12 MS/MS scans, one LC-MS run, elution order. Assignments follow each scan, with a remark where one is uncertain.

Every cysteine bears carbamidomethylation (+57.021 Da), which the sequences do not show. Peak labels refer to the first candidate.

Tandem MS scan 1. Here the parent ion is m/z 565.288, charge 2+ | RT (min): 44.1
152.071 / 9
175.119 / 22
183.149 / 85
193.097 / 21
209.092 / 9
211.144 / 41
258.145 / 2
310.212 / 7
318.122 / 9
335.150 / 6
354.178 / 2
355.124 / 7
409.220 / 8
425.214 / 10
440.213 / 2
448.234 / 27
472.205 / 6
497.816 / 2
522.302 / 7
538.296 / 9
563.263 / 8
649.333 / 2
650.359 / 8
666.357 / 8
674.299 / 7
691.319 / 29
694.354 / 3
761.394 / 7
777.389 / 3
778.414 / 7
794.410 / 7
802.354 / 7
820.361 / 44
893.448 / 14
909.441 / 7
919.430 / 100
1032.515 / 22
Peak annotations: 175.119 -> y1 +R; 335.150 -> y2 +C; 448.234 -> y3 +I; 563.263 -> y4 +D; 691.319 -> y5 +Q; 820.361 -> y6 +E; 919.430 -> y7 +V; 1032.515 -> y8 +I; 211.144 -> b2 +PI; 310.212 -> b3 +V; 318.122 -> y2-NH3; 802.354 -> y6-H2O; 183.149 -> a2; 472.205 -> internal-VEQD
Possible peptides:
* PIVEQDICR, probability 99%
Matched intensity: 72%
Cleavage: one end was not made by the enzyme
Stretches of unproven order: none

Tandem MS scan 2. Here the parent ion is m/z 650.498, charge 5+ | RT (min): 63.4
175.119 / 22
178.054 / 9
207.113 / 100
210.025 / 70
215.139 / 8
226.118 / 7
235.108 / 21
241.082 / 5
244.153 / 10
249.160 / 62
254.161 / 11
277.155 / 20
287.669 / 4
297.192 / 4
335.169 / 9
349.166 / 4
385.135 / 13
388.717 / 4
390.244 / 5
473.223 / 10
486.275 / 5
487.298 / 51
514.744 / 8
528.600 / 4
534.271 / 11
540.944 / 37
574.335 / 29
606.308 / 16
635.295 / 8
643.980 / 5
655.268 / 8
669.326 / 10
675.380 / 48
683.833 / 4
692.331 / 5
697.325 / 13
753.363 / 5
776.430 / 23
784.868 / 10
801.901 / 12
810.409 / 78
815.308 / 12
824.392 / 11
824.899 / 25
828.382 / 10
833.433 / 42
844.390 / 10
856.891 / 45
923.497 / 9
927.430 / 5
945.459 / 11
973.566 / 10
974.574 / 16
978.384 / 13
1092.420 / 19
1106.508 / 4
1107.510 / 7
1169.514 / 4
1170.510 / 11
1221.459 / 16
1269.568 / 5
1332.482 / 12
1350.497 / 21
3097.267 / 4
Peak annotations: 175.119 -> y1 +R; 390.244 -> y3 +SK; 487.298 -> y4 +P; 244.153 -> y4++; 574.335 -> y5 +S; 287.669 -> y5++; 675.380 -> y6 +T; 776.430 -> y7 +T; 388.717 -> y7++; 923.497 -> y8 +F; 683.833 -> y11++ +PWC; 810.409 -> y13++ +PR; 277.155 -> b2 +YL; 801.901 -> y13-NH3++; 249.160 -> a2; 385.135 -> internal-PDGD; 697.325 -> internal-PRPWC; 844.390 -> internal-PRPWCF
Possible peptides:
* YLEENYCRNPDGDPRPWCFTTSPSKR via the M+3 peak, probability 80%
* something else, probability 20%

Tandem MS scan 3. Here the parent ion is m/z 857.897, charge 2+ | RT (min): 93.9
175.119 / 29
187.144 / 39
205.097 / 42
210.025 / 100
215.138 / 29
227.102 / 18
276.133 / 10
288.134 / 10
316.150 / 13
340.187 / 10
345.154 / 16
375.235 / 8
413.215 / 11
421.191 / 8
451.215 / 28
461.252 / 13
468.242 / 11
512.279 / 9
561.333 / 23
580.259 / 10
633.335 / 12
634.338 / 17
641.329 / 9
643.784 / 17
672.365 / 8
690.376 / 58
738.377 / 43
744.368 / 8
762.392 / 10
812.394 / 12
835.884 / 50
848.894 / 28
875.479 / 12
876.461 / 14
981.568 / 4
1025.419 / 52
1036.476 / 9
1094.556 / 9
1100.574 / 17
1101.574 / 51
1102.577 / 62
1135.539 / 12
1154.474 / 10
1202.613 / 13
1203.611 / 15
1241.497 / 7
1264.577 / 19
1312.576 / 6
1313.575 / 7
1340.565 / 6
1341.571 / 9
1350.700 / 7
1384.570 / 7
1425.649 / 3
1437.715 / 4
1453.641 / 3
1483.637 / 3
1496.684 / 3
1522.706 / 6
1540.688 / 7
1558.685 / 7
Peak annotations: 175.119 -> y1 +R; 375.235 -> y3 +LS; 561.333 -> y5 +SV; 690.376 -> y6 +E; 1036.476 -> y9 +CAD; 1135.539 -> y10 +V; 1264.577 -> y11 +E; 215.138 -> b2 +TL; 451.215 -> b4 +VD[Cation:Na]; 580.259 -> b5 +E; 1025.419 -> b9; 1154.474 -> b10 +E; 1241.497 -> b11 +S; 1340.565 -> b12 +V; 1453.641 -> b13 +L; 1540.688 -> b14 +S; 672.365 -> y6-H2O; 1384.570 -> y12-NH3; 1483.637 -> y13-NH3; 187.144 -> a2; 1312.576 -> a12; 1425.649 -> a13; 848.894 -> prec-H2O++; 316.150 -> internal-ESV; 1313.575 -> a12 iso1; 1341.571 -> b12 iso1
Possible peptides:
* TLVDEVCADESVLSR + a sodium ion in place of a proton (+21.982 Da) (site open), probability 90%

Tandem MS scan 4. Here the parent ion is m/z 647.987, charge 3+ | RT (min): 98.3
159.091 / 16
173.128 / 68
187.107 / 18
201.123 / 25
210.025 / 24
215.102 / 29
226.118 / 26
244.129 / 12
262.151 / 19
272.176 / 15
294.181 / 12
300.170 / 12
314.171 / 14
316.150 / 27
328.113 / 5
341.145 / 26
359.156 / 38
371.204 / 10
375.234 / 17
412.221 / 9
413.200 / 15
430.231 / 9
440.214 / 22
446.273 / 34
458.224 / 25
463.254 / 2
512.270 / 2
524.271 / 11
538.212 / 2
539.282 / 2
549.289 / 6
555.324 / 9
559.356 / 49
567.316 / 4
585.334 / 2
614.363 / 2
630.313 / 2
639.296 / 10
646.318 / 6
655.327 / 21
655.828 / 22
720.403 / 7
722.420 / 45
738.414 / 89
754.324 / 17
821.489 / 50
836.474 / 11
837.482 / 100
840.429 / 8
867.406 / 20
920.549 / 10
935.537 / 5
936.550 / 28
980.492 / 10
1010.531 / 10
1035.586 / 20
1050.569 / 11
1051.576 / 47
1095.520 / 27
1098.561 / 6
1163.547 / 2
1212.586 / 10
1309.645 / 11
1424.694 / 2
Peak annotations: 567.316 -> y4; 840.429 -> y6 +CL; 1010.531 -> y8 +GL; 549.289 -> y9++ +S; 1212.586 -> y10 +N[Deamidated]; 1309.645 -> y11 +P; 655.327 -> y11++; 1424.694 -> y12 +D; 300.170 -> b2 +IW; 371.204 -> b3 +A; 646.318 -> y11-H2O++; 272.176 -> a2; 159.091 -> imm(W); 655.828 -> y11++ iso1
Possible peptides:
* IWAFDPN[Deamidated]SGLCLEYKK, probability 90%
Matched intensity: 13%
Stretches of unproven order: I1-W2, G9-L10, C11-L12, E13-K16

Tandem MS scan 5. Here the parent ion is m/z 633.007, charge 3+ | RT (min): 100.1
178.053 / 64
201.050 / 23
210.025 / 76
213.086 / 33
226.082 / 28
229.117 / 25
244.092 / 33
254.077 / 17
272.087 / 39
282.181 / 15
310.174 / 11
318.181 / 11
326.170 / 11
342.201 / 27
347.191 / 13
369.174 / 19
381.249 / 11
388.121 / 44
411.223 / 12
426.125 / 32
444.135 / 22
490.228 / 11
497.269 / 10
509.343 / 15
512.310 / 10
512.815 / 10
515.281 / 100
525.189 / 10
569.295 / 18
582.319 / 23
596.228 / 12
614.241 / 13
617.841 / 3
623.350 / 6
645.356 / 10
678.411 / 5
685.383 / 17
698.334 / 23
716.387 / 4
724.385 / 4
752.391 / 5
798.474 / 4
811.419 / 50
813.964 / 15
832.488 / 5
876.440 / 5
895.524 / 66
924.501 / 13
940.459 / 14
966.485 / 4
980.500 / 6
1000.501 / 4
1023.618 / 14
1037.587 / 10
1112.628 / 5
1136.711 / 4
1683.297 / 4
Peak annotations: 347.191 -> y3 +AEK; 515.281 -> y5 +PA; 685.383 -> y7 +AV; 798.474 -> y8 +L; 895.524 -> y9 +P; 1023.618 -> y10 +K; 512.310 -> y10++; 1136.711 -> y11 +I; 201.050 -> b2 +[Formyl]-DG; 272.087 -> b3 +A; 444.135 -> b5 +GD; 614.241 -> b7 +VA; 497.269 -> y5-H2O; 254.077 -> b3-H2O; 426.125 -> b5-H2O; 525.189 -> b6-H2O; 596.228 -> b7-H2O; 244.092 -> a3; 282.181 -> internal-PLA; 318.181 -> internal-VAF; 369.174 -> internal-PAAE; 381.249 -> internal-PLAV; 512.815 -> y10++ iso1
Possible peptides:
* [Formyl]-DGAGDVAFIKPLAVPAAEK, probability 85%
* something else, probability 15%
Matched intensity: 46%
Stretches of unproven order: D1-G2, G4-D5, V6-A7, A13-V14, P15-A16, A17-K19

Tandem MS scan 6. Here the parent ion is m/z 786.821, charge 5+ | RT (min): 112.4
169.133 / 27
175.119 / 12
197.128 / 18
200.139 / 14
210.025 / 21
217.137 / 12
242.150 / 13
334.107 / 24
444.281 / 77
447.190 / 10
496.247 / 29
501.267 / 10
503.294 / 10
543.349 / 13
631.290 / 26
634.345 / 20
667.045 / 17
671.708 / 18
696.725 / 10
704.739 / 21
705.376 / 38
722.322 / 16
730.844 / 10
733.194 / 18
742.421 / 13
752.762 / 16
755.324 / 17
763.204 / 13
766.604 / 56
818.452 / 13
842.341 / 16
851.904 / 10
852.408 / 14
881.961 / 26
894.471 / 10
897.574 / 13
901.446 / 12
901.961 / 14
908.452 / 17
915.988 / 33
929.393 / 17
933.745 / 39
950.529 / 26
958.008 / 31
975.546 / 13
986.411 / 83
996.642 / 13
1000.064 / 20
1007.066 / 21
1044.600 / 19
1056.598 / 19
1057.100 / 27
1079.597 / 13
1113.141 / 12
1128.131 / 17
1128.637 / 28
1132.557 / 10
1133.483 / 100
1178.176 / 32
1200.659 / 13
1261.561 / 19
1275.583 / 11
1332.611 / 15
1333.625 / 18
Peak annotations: 175.119 -> y1 +R; 496.247 -> y4 +SSF; 755.324 -> y7 +GSD; 929.393 -> y9 +SS; 986.411 -> y10 +G; 1133.483 -> y11 +F; 1261.561 -> y12 +K; 631.290 -> y12++; 1332.611 -> y13 +A; 730.844 -> y14++ +Q; 851.904 -> y16++ +EL; 908.452 -> y17++ +L; 197.128 -> b2 +VP; 1000.064 -> b19++; 667.045 -> b19+++; 1056.598 -> b20++ +L; 704.739 -> b20+++; 1113.141 -> b21++ +L; 742.421 -> b21+++; 722.322 -> y14-NH3++; 169.133 -> a2; 852.408 -> y16++ iso1; 1057.100 -> b20++ iso1; 1333.625 -> y13 iso1
Possible peptides:
* VPAHAVITRPETRGDVVSILLELQAKFGSSGSDSSFR via the M+3 peak, probability 90%
Matched intensity: 42%
Stretches of unproven order: V1-P2, A3-I19, E22-L23, G31-D33, S34-F36

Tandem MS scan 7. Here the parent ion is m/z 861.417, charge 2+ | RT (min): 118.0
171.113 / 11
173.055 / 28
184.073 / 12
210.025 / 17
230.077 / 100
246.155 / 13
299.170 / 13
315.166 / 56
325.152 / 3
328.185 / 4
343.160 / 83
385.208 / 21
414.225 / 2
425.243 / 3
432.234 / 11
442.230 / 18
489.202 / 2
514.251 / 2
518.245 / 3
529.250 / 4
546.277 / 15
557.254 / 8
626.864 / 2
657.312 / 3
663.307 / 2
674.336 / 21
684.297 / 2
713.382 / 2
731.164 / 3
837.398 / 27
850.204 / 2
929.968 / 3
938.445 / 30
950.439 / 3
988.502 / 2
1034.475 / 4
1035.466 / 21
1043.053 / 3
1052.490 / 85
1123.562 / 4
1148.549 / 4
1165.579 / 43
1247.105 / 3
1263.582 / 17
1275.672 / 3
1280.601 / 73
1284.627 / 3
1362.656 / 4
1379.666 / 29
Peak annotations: 246.155 -> y2 +AR; 432.234 -> y3 +W; 546.277 -> y4 +N; 674.336 -> y5 +Q; 837.398 -> y6 +Y; 938.445 -> y7 +T; 1052.490 -> y8 +N; 1165.579 -> y9 +I; 1280.601 -> y10 +D; 1379.666 -> y11 +V; 173.055 -> b1 +[Carbamyl]-E; 230.077 -> b2 +G; 343.160 -> b3 +L; 442.230 -> b4 +V; 557.254 -> b5 +D; 414.225 -> y3-H2O; 529.250 -> y4-NH3; 657.312 -> y5-NH3; 1034.475 -> y8-H2O; 1035.466 -> y8-NH3; 1148.549 -> y9-NH3; 1263.582 -> y10-NH3; 325.152 -> b3-H2O; 315.166 -> a3; 171.113 -> internal-GL; 328.185 -> internal-LVD; 385.208 -> internal-GLVD
Possible peptides:
* [Carbamyl]-EGLVDINTYQNWAR, probability 90%
Matched intensity: 89%
Stretches of unproven order: A13-R14

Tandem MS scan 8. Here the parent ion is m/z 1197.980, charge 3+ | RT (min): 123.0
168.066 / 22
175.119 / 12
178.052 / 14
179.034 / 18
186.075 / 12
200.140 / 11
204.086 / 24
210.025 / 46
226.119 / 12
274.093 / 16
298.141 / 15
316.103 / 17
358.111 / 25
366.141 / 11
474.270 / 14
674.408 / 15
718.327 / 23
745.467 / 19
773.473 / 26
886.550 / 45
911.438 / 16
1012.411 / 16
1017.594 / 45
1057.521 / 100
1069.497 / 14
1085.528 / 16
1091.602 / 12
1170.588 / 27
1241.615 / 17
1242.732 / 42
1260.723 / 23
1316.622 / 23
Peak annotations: 474.270 -> y4; 718.327 -> y6 +ED; 1057.521 -> y9 +PIE; 1170.588 -> y10 +L; 1241.615 -> y11 +A; 674.408 -> b6; 773.473 -> b7 +V; 886.550 -> b8 +L; 1017.594 -> b9 +M; 1260.723 -> b11 +KD; 200.140 -> y2-H2O; 226.119 -> internal-PQ; 298.141 -> internal-PAE
Possible peptides:
* RVAAYLVLMKDPQPAELAQLAAALPIEEDQQAK via the M+1 peak, probability 85%
* something else, probability 15%
Matched intensity: 50%
Stretches of unproven order: R1-L6, K10-D11, P12-A22, P25-E27, E28-D29, Q30-K33

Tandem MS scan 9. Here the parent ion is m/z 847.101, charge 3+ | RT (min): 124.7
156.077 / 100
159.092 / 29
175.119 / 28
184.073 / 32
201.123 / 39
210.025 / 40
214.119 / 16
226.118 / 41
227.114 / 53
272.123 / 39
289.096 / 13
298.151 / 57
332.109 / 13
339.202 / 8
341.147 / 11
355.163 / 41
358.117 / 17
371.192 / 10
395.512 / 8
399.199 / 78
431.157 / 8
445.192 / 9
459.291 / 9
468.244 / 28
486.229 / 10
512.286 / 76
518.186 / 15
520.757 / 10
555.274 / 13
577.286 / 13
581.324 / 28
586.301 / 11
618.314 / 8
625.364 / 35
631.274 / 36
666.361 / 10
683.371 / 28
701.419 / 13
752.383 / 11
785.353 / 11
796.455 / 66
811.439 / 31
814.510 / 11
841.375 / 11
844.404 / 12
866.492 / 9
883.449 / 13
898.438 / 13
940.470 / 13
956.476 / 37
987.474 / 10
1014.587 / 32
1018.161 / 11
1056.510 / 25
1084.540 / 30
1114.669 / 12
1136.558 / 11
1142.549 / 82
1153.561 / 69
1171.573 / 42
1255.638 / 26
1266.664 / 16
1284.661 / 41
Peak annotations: 156.077 -> y1 +H; 227.114 -> y2 +A; 298.151 -> y3 +A; 399.199 -> y4 +T; 512.286 -> y5 +L; 625.364 -> y6 +I; 811.439 -> y7 +W; 1142.549 -> y10 +SDE; 1255.638 -> y11 +I; 683.371 -> b6; 796.455 -> b7 +L; 956.476 -> b8 +C; 1084.540 -> b10 +GA; 1171.573 -> b11 +S; 586.301 -> b11++; 1284.661 -> b12 +L; 1153.561 -> b11-H2O; 577.286 -> b11-H2O++; 1266.664 -> b12-H2O; 201.123 -> internal-SL; 226.118 -> internal-PQ; 289.096 -> internal-CGA; 332.109 -> internal-SDE; 355.163 -> internal-PQE; 371.192 -> internal-QEL; 431.157 -> internal-DEW; 445.192 -> internal-ISDE; 468.244 -> internal-PQEL; 518.186 -> internal-SDEW; 581.324 -> internal-PQELL; 159.092 -> imm(W)
Possible peptides:
* KSPQELLCGASLISDEWILTAAH, probability 99%
Matched intensity: 69%
Cleavage: one end was not made by the enzyme
Stretches of unproven order: K1-L6, G9-A10, S14-E16

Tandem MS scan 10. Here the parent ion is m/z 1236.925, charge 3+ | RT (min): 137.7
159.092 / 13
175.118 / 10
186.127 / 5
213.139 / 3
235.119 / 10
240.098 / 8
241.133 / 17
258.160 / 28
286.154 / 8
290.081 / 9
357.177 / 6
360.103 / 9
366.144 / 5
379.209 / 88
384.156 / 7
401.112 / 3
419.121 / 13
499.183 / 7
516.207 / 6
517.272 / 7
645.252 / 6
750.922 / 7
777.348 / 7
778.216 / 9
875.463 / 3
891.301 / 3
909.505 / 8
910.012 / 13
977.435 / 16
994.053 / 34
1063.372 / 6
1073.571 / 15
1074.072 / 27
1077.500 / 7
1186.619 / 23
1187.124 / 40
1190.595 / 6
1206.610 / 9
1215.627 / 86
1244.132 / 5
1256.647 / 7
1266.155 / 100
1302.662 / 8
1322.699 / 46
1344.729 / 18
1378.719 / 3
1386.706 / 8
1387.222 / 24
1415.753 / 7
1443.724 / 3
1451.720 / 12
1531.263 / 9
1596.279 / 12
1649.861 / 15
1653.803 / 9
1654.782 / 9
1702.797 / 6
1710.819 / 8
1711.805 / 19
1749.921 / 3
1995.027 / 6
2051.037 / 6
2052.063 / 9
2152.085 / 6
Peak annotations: 175.118 -> y1 +R; 379.209 -> y3 +GF; 1344.729 -> y12; 750.922 -> y13++ +R; 909.505 -> y16++ +GFI; 1073.571 -> y19++ +CPA; 1186.619 -> y21++ +PE; 1386.706 -> y25++; 1531.263 -> y27++ +CE; 1710.819 -> y30++ +DDE; 286.154 -> b2 +WV; 516.207 -> b4 +DD; 645.252 -> b5 +E; 1063.372 -> b8 +CEE; 1206.610 -> y22-NH3++; 1256.647 -> y23-H2O++; 258.160 -> a2; 360.103 -> internal-DDE; 401.112 -> internal-ECE-H2O; 419.121 -> internal-ECE; 159.092 -> imm(W); 910.012 -> y16++ iso1; 1074.072 -> y19++ iso1; 1187.124 -> y21++ iso1
Possible peptides:
* WVDDECEEITGPECPAGFIRPPLIMLSVDGFR via the M+3 peak, probability 90%
Matched intensity: 40%
Stretches of unproven order: W1-V2, C6-E7, I9-G11, P12-E13, C14-A16, G17-I19, P21-D29, G30-F31

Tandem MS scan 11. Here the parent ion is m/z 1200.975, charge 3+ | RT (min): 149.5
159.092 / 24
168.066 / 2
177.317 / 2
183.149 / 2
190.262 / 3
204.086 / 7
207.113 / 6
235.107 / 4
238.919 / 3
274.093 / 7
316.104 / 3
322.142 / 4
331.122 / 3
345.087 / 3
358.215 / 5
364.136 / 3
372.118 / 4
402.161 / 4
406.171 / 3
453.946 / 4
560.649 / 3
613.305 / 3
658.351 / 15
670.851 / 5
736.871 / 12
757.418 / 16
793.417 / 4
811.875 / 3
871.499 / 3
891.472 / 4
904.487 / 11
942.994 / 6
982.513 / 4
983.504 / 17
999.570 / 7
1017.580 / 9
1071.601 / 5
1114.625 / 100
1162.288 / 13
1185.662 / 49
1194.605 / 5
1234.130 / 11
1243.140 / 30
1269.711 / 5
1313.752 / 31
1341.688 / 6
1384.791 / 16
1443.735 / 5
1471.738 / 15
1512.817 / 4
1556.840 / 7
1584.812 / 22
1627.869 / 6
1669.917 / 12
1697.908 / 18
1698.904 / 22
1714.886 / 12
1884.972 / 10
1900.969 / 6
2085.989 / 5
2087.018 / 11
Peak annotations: 658.351 -> y6; 757.418 -> y7 +V; 904.487 -> y8 +F; 1017.580 -> y9 +L; 1114.625 -> y10 +P; 1185.662 -> y11 +A; 1313.752 -> y12 +K; 1384.791 -> y13 +A; 1627.869 -> y15 +DQ; 1714.886 -> y16 +S; 1900.969 -> y17 +W; 235.107 -> b2 +SF; 322.142 -> b3 +S; 983.504 -> b9; 670.851 -> b12++ +PFL; 1471.738 -> b13 +M; 1584.812 -> b14 +I; 1697.908 -> b15 +L; 999.570 -> y9-H2O; 1512.817 -> y27-H2O++; 1234.130 -> b22-NH3++; 207.113 -> a2; 1443.735 -> a13; 1669.917 -> a15; 331.122 -> internal-SDQ; 358.215 -> internal-PFL; 402.161 -> internal-SDQA; 159.092 -> imm(W); 1698.904 -> b15 iso1
Possible peptides:
* SFSSFSALRPFLMILWSDQAKAPLFVGRVTEP via the M+3 peak, probability 99%
Matched intensity: 71%
Stretches of unproven order: S1-F2, S4-R9, P10-L12, D18-Q19, G27-P32

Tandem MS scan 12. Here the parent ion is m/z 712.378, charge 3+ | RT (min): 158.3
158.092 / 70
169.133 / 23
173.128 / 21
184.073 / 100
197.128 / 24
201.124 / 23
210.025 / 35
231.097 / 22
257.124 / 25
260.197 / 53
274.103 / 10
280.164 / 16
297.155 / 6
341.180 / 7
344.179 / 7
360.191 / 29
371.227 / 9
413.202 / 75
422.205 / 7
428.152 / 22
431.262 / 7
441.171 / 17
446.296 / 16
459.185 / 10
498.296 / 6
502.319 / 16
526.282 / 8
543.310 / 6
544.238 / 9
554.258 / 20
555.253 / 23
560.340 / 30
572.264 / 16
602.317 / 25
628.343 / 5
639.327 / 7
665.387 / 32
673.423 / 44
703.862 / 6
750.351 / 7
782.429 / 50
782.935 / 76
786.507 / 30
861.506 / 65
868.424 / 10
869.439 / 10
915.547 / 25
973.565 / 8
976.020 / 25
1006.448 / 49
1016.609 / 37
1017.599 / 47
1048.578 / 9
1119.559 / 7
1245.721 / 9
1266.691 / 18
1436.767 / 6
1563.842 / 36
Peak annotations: 260.197 -> y2 +LK; 446.296 -> y4 +SV; 560.340 -> y5 +N; 673.423 -> y6 +L; 786.507 -> y7 +L; 915.547 -> y8 +E; 1016.609 -> y9 +T; 1266.691 -> y11 +D[Cation:Na]I; 1563.842 -> y14 +PSI; 782.429 -> y14++; 257.124 -> b3 +NAA; 459.185 -> b5 +DS; 572.264 -> b6 +I; 869.439 -> b9 +PSI; 1006.448 -> b10 +D[Cation:Na]; 543.310 -> y5-NH3; 441.171 -> b5-H2O; 554.258 -> b6-H2O; 158.092 -> a2; 274.103 -> internal-ADS; 344.179 -> internal-ITE; 413.202 -> internal-DSIP; 782.935 -> y14++ iso1
Possible peptides:
* NAADSIPSIDITELLNSVLK + a sodium ion in place of a proton (+21.982 Da) (site open), probability 90%

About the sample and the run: Sample species: Salmo salar. Atlantic salmon were fed a fishmeal control diet or diets with soybean meal and/or Candida utilis yeast to study distal intestine responses and plasma proteome changes. Plasma from four fish per diet (fishmeal, soybean meal, soybean meal plus 200 g/kg C. utilis, fishmeal plus 200 g/kg C. utilis) was sampled after 30 days of feeding and analysed by label-free proteomics. Sample details: material: blood plasma. Enzyme used for proteolysis: trypsin. MS/MS acquired on Q Exactive.